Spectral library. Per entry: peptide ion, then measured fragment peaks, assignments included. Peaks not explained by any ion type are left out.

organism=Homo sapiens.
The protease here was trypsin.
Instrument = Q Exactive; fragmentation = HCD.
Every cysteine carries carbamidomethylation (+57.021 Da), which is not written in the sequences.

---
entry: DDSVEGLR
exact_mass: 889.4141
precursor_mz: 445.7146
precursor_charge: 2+
MZ: [102.055, 158.092, 159.113, 175.119, 187.107, 203.066, 231.061, 288.203, 290.098, 300.082, 318.093, 328.198, 345.224, 399.150, 456.256, 457.236, 474.266, 573.334, 642.355, 660.366]
intensity: [5, 7, 17, 25, 5, 31, 40, 6, 4, 29, 14, 4, 41, 3, 12, 5, 100, 37, 4, 70]
annotation: ["imm(E)", "y1-NH3", "internal SV-CO", "y1", "internal SV", "a2", "b2", "y2", "a3", "b3-H2O", "b3", "y3-NH3", "y3", "b4-H2O", "y4-H2O", "y4-NH3", "y4", "y5", "y6-H2O", "y6"]
Reliability: very strong, 99%

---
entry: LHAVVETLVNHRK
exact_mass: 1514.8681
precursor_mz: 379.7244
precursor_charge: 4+
MZ: [102.055, 110.071, 129.102, 187.144, 215.139, 251.150, 308.171, 322.187, 327.195, 383.737, 393.259, 421.255, 434.260, 440.272, 468.267, 489.777, 498.783, 520.324, 537.288, 554.315, 653.383]
intensity: [18, 100, 13, 29, 11, 42, 8, 79, 23, 20, 13, 49, 20, 17, 31, 26, 13, 15, 10, 48, 35]
annotation: ["imm(E)", "imm(H)", "y1-H2O", "internal TL-CO", "internal TL", "b2", "internal HAV", "b3", "y5^2", "y6^2", "a4", "b4", "y7^2", "y3", "y12^3", "y8-H2O^2", "y8^2", "b5", "y4-NH3", "y4", "y5"]
Reliability: very strong, 99%